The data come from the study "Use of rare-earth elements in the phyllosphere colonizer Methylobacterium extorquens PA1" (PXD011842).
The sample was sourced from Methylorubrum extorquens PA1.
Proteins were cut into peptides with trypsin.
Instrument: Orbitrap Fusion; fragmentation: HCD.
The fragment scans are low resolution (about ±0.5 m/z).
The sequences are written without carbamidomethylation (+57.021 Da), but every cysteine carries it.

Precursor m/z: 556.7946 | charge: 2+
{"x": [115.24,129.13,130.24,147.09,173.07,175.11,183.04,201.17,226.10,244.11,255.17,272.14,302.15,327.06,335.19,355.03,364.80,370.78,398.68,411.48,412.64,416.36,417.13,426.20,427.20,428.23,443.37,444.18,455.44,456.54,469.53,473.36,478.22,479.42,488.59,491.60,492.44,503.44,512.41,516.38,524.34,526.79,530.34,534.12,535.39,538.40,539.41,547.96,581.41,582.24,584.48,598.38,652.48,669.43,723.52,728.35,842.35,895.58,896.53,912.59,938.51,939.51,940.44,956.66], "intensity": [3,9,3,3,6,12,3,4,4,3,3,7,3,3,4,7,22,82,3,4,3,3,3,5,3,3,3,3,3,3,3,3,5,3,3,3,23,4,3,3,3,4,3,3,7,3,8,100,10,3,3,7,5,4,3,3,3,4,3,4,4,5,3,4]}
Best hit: EAGDAAGLRPR 99%
Formula: C45H77N17O16
Share of listed intensity explained: 62%
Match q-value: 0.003
Matched peaks:
ion	m/z
a2	173.07
y1	175.11
b2-H2O	183.04
b2	201.17
y2-NH3	255.17
y2	272.14
b4-H2O	355.03
y7++	370.78
b5-H2O	426.20
y10++	492.44
y4-NH3	524.34
p-H2O++	547.96
y5-NH3	581.41
y5-NH3 isotope	582.24
y5	598.38
y6-NH3	652.48
y6	669.43
y7-NH3	723.52
y9	912.59
b10	938.51